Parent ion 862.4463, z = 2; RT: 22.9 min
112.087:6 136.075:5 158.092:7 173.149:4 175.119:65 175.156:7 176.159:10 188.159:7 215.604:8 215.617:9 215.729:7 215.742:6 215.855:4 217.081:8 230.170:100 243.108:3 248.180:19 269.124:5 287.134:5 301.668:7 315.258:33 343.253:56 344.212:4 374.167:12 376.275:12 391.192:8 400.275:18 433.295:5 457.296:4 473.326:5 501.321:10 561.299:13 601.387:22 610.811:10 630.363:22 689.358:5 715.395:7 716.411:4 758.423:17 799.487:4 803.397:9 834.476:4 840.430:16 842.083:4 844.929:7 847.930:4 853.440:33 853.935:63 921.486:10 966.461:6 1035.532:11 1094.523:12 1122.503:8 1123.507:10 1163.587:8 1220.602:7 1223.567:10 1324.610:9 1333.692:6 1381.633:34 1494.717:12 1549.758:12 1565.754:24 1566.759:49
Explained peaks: 175.12 = y1 +R; 391.19 = y3 +SE; 561.30 = y5 +GL; 689.36 = y6 +Q; 803.40 = y7 +N; 966.46 = y8 +Y; 1094.52 = y9 +Q; 1223.57 = y10 +E; 1324.61 = y11 +T; 1381.63 = y12 +G; 343.25 = b1 +(+229.16)-I; 400.28 = b2 +G; 501.32 = b3 +T; 630.36 = b4 +E; 758.42 = b5 +Q; 921.49 = b6 +Y; 1035.53 = b7 +N; 1163.59 = b8 +Q; 1220.60 = b9 +G; 1333.69 = b10 +L; 1549.76 = b12 +SE; 158.09 = y1-NH3; 287.13 = y2-NH3; 374.17 = y3-NH3; 315.26 = a1; 473.33 = a3; 853.44 = p-H2O(2+); 853.94 = p-NH3(2+); 217.08 = int(SE); 243.11 = int(NQ); 112.09 = imm(R-NH3); 136.08 = imm(Y); 230.17 = intact tag
Best candidate: (+229.16)-IGTEQYNQGLSER [99%]
Elemental formula: C70[13C]4H119N20[15N]O26
Calculated monoisotopic mass: 1722.8740 Da
Mass error: +2.4 ppm
Cleavages seen: 11 of 12
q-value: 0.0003
Measured neutral mass: 1722.878 Da

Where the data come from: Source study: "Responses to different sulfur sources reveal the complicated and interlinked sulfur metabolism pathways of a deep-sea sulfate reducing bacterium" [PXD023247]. Sampled organism(s): Oceanidesulfovibrio marinus. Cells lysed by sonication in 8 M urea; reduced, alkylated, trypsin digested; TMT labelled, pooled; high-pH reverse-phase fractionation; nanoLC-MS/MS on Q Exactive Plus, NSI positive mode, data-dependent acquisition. Recorded for this sample: run type: fraction series; strain: CS1; material: cells. Proteolytic enzyme: trypsin. Precursors were fragmented using HCD; instrument: Q Exactive Plus.